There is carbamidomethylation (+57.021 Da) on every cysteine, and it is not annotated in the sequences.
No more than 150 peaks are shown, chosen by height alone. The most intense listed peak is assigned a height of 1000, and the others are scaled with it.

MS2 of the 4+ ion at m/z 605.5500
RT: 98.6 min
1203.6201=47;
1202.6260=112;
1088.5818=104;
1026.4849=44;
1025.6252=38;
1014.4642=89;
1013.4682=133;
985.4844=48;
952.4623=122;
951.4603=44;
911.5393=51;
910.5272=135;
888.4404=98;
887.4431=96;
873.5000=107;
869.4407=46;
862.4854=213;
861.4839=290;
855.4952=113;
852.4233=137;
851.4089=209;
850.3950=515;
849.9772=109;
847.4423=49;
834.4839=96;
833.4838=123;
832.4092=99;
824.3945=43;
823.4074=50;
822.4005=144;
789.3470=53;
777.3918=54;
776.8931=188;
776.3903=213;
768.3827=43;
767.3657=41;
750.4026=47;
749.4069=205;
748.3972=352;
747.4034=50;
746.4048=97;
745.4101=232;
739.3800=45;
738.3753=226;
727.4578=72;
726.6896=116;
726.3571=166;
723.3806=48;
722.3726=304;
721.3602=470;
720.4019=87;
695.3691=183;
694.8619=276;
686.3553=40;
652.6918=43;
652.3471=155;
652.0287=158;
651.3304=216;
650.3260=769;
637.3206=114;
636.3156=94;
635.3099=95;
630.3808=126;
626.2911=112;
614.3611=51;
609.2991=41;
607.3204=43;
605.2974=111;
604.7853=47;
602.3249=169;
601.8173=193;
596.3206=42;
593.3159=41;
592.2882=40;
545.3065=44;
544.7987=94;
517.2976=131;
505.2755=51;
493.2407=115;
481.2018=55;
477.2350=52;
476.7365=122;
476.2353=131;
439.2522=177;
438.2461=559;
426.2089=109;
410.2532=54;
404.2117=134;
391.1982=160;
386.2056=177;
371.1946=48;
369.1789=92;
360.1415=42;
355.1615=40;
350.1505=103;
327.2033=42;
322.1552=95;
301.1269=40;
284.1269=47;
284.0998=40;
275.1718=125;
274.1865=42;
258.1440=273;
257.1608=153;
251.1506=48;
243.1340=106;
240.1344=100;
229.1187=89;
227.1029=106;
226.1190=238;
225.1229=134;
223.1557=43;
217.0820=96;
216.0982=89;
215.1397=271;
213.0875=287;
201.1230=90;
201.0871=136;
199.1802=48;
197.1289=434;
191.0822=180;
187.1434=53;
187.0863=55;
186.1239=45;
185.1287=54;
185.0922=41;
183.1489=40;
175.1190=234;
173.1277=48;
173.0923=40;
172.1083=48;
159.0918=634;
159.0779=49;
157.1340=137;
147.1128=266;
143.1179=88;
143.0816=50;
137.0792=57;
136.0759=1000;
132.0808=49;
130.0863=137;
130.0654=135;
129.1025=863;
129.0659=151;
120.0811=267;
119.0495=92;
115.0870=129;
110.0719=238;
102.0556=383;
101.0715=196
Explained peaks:
- y1, 147.1128
- y2, 275.1718
- y3, 404.2117
- y4, 517.2976
- y5, 630.3808
- y6, 745.4101
- y7, 873.5000
- y9, 1088.5818
- y9^2, 544.7987
- y10, 1202.6260
- y10^2, 601.8173
- y11^2, 694.8619
- y12^2, 776.3903
- y18^3, 726.3571
- b2, 243.1340
- y1-H2O, 129.1025
- y1-NH3, 130.0863
- y2-H2O, 257.1608
- y2-NH3, 258.1440
- y3-H2O, 386.2056
- y7-H2O, 855.4952
- y10-NH3^2, 593.3159
- y11-NH3^2, 686.3553
- y13-NH3^2, 832.4092
- b2-H2O, 225.1229
- b4-H2O, 438.2461
- b6-H2O, 650.3260
- b7-H2O, 721.3602
- b8-H2O, 850.3950
- b9-H2O, 1013.4682
- a1, 102.0556
- a2, 215.1397
- int AE-CO, 173.0923
- int PD-CO, 185.0922
- int AE, 201.0871
- int DL-CO, 201.1230
- int PD, 213.0875
- int SQ, 216.0982
- int DL, 229.1187
- int WN, 301.1269
- int YW-CO, 322.1552
- int YW, 350.1505
- int LEQ, 371.1946
- int GRPD, 426.2089
- Q immonium, 101.0715
- Y immonium, 136.0759
- W immonium, 159.0918
- Y immonium isotope, 137.0792
- b4-H2O isotope, 439.2522
- b6-H2O isotope, 651.3304
- y11^2 isotope, 695.3691
- y18^3 isotope, 726.6896
- y12^2 isotope, 776.8931
- y12^2 2nd isotope, 777.3918
- b9-H2O isotope, 1014.4642
- y10 isotope, 1203.6201
Candidates:
1. ELGRPDAEYWNSQKDLLEQK - 99%
PTMs: none; Monoisotopic mass: 2418.1816 Da; Precursor neutral mass: 2418.171 Da; Residues whose order the peaks leave open: E1-L2, G3-E8, S12-Q13

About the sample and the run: Sample organism: Homo sapiens. Fragmentation mode: HCD.